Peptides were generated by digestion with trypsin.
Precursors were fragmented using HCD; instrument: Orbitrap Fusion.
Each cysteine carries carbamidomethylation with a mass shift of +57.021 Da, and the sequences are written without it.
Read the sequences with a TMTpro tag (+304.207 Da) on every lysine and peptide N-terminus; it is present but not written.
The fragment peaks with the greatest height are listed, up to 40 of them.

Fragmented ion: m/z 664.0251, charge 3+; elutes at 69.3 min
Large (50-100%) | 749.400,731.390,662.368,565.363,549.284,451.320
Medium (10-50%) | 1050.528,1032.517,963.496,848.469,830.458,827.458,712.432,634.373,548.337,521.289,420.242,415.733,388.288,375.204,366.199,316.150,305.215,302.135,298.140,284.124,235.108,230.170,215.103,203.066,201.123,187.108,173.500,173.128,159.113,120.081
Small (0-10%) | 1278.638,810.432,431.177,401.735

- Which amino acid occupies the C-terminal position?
  K = lysine.

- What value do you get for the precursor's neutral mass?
  1989.053 Da, which is the difference m/z − 1.00728 multiplied by 3.

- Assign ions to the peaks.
  y1 +K 451.32; y2 +N 565.36; y3 +F 712.43; y4 +D 827.46; b1 +D 420.24; b2 +E 549.28; b3 +I 662.37; b4 +S 749.40; b5 +V 848.47; b6 +D 963.50; b7 +S 1050.53; b9 +LD 1278.64; y2-17 548.34; y4-17 810.43; b4-18 731.39; b5-18 830.46; b7-18 1032.52; a2 521.29; a3 634.37; internal SV-28 159.11; internal IS-28 173.13; internal SV 187.11; internal IS 201.12; internal DS 203.07; internal VD 215.10; internal SVD-18 284.12; internal DSL-18 298.14; internal SVD 302.14; internal DSL 316.15; internal DSLD 431.18; immonium F 120.08; intact tag 305.22

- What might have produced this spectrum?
  DEISVDSLDFNK [confident]

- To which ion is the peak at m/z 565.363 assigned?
  At m/z 565.363 the ion is y2, which denotes the last 2 residues (NK), charge 1+.

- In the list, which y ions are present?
  y1, y2, y3 and y4.